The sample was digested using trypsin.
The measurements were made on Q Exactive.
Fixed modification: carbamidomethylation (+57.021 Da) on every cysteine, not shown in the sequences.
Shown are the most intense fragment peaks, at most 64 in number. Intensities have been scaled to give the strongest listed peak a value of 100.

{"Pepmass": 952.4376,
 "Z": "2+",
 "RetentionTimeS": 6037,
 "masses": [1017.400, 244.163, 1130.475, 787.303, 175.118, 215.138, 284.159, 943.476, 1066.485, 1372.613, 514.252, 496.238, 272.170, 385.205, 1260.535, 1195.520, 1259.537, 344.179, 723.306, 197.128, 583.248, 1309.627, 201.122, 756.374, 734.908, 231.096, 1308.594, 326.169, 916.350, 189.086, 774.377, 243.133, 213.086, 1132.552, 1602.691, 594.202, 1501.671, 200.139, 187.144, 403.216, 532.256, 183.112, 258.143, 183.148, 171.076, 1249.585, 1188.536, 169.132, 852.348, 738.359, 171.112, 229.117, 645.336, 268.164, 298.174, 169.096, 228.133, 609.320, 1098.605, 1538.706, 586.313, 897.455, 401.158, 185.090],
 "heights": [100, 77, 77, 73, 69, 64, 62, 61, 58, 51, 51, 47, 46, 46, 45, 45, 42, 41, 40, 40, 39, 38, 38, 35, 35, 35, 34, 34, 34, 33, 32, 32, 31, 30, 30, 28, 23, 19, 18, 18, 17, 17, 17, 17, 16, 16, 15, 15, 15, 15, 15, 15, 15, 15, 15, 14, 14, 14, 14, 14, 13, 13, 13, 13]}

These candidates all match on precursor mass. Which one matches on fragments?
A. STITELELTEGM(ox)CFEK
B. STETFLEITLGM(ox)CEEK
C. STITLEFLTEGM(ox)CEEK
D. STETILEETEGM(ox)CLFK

A
Matched b and y ions stand at 14 for A, 1 for B, 6 for C and 7 for D.

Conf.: firm, 99%
What each peak is: 583.248 (y_4); 787.303 (y_6); 916.350 (y_7); 1017.400 (y_8); 1130.475 (y_9); 1259.537 (y_10); 1372.613 (y_11); 1501.671 (y_12); 1602.691 (y_13); 189.086 (b_2); 403.216 (b_4); 532.256 (b_5); 645.336 (b_6); 774.377 (b_7); 258.143 (y_2-18); 723.306 (y_6-64); 852.348 (y_7-64); 1066.485 (y_9-64); 1195.520 (y_10-64); 171.076 (b_2-18); 284.159 (b_3-18); 385.205 (b_4-18); 514.252 (b_5-18); 756.374 (b_7-18); 326.169 (internal ITE-18); 344.179 (internal ITE); 1260.535 (y_10 isotope)